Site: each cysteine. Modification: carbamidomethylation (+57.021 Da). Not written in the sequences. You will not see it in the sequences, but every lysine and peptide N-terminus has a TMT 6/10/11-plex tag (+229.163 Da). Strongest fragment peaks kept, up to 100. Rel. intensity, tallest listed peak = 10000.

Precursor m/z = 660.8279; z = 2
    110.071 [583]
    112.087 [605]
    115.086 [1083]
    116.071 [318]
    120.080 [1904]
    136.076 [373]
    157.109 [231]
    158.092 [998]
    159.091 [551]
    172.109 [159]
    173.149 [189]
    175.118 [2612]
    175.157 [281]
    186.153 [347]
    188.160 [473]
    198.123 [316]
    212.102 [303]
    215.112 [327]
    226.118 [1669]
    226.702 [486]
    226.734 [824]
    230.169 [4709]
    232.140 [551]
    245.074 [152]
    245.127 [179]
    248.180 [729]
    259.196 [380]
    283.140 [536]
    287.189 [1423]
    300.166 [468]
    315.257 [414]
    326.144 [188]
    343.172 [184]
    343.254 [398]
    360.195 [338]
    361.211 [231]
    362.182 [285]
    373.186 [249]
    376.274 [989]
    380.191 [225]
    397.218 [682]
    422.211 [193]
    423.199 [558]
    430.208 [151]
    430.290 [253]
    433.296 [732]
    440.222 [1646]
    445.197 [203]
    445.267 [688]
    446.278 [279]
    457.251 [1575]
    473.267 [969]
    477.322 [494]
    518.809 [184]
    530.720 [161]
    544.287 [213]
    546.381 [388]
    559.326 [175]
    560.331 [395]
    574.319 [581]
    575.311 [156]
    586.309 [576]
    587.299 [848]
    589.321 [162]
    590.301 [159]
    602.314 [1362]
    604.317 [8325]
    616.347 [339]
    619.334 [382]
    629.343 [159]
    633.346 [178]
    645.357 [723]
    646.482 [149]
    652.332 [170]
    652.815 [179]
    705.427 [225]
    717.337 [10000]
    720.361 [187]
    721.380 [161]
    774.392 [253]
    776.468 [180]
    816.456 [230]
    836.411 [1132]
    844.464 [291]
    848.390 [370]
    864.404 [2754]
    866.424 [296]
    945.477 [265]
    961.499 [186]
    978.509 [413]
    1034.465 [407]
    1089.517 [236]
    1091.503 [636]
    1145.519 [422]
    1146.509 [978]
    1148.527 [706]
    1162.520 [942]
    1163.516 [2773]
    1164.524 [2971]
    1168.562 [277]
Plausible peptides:
1. GWEDFPQGR | very high, 99%
Chemical formula: C57[13C]4H86N15[15N]O17 | Intensity explained: 62% | Cleavages seen: 8 of 8 | Measured neutral mass: 1319.641 Da
Interpreted peaks:
175.118 y1+
232.140 y2+
360.195 y3+
457.251 y4+
604.317 y5+
848.390 y7+
1034.465 y8+
287.189 b1+
473.267 b2+
602.314 b3+
717.337 b4+
864.404 b5+
1089.517 b7+
157.109 y1-H2O+
158.092 y1-NH3+
215.112 y2-NH3+
343.172 y3-NH3+
440.222 y4-NH3+
587.299 y5-NH3+
259.196 a1+
445.267 a2+
574.319 a3+
836.411 a5+
198.123 int PQ-CO
226.118 int PQ
245.074 int ED
245.127 int FP
283.140 int PQG
373.186 int FPQ
430.208 int FPQG
112.087 imm R-NH3
120.080 imm F
159.091 imm W
230.169 cleaved tag
446.278 a2+ isotope

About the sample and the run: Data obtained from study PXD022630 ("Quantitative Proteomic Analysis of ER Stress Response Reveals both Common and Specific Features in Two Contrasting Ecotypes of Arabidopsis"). Sample: Arabidopsis thaliana. Experimental condition: material: whole seedlings. Peptides were produced with trypsin as the protease. The spectra come from Q Exactive, and fragmentation was by HCD.